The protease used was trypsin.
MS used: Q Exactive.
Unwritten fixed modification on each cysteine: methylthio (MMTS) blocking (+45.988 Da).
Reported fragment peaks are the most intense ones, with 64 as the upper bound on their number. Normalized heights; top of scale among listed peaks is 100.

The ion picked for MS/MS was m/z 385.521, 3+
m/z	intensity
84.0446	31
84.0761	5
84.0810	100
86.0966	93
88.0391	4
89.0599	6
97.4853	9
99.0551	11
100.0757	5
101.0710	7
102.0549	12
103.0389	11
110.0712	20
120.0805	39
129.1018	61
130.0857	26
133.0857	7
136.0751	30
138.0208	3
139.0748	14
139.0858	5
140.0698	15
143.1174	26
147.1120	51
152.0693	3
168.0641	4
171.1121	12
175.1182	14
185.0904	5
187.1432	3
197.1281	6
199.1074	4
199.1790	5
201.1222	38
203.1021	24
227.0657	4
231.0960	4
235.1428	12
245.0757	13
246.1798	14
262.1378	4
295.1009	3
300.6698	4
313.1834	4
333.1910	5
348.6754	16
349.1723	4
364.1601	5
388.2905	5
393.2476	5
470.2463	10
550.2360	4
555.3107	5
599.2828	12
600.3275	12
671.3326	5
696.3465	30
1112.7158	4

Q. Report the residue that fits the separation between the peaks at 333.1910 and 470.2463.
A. The match is histidine (H): gap 137.0553, residue mass 137.0589.

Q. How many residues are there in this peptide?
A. 9 residues long.

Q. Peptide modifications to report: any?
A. No modification to report.

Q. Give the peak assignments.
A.
imm E-H2O	84.0446
imm K-NH3	84.0810
imm L/I	86.0966
imm D	88.0391
imm E	102.0549
imm H	110.0712
y1-H2O	129.1018
y1-NH3	130.0857
y1	147.1120
a2	203.1021
b2	231.0960
y2	333.1910
y5++	348.6754
int PEH	364.1601
y3	470.2463
int PEHW	550.2360
y4	599.2828
y5	696.3465

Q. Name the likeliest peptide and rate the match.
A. TEDIPEHWK, 99%

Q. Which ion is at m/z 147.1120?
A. At m/z 147.1120 the ion is y1, which denotes the last residue (K), charge 1+.

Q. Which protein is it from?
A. Mannosyl phosphorylinositol ceramide synthase SUR1 (SUR1, P33300), residues 65 to 73.

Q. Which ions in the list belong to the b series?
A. b2.

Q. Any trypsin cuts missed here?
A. None present.